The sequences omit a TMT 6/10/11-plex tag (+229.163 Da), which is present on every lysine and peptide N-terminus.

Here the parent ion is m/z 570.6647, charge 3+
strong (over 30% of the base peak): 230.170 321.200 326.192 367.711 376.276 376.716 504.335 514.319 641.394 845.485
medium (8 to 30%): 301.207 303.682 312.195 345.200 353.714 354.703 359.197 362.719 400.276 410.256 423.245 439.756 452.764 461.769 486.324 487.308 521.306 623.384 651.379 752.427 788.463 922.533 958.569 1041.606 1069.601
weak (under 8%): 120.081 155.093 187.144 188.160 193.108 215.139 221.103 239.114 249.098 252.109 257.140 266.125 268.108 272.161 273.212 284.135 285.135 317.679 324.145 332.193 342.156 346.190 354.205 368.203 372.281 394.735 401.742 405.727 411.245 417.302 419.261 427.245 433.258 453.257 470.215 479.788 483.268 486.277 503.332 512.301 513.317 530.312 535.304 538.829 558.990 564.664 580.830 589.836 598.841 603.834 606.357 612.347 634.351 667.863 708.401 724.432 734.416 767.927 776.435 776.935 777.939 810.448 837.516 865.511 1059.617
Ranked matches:
#1 AVNHTLGFHQK, almost certain, 99%
Monoisotopic mass: 1708.9779 Da
Mass error: -3.3 ppm
Share of listed intensity explained: 80%
Organism: Drosophila melanogaster
Observed mass: 1708.972 Da
Order taken from the database: none
Explained peaks:
imm. F 120.08
TL-CO internal 187.14
TL internal 215.14
HT-H2O internal 221.10
intact tag 230.17
HT internal 239.11
NH internal 252.11
FH-CO internal 257.14
HQ internal 266.13
TLG internal 272.16
a1 273.21
FH internal 285.14
b1 301.21
b4-NH3++ 317.68
y3++ 321.20
b4++ 326.19
GFH internal 342.16
b5-H2O++ 367.71
b5-NH3++ 368.20
a2 372.28
y1 376.28
b5++ 376.72
y4++ 394.74
b2 400.28
y5++ 423.25
b6++ 433.26
b7-H2O++ 452.76
b7-NH3++ 453.26
b7++ 461.77
GFHQ internal 470.22
y6++ 479.79
a3 486.32
y2-NH3 487.31
y2 504.34
b3 514.32
y7-H2O++ 521.31
y7++ 530.31
b8++ 535.30
p-H2O+++ 564.66
y8-H2O++ 589.84
y8++ 598.84
b9++ 603.83
y3-H2O 623.38
b4-NH3 634.35
y3 641.39
b4 651.38
b10++ 667.86
a5 724.43
b5-H2O 734.42
b5 752.43
y4 788.46
a6 837.52
y5 845.49
b6 865.51
b7 922.53
y6 958.57
y7-H2O 1041.61
y7 1059.62
b8 1069.60

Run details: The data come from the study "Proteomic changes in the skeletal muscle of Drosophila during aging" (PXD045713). The sample under study is from Drosophila melanogaster. Recorded for this sample: run type: fraction series; strain: w1118; material: thorax (skeletal muscle), male; mixed conditions: age 1 week and 8 weeks; fraction: 2. Peptides were produced with trypsin as the protease. Acquired on Orbitrap Fusion with HCD.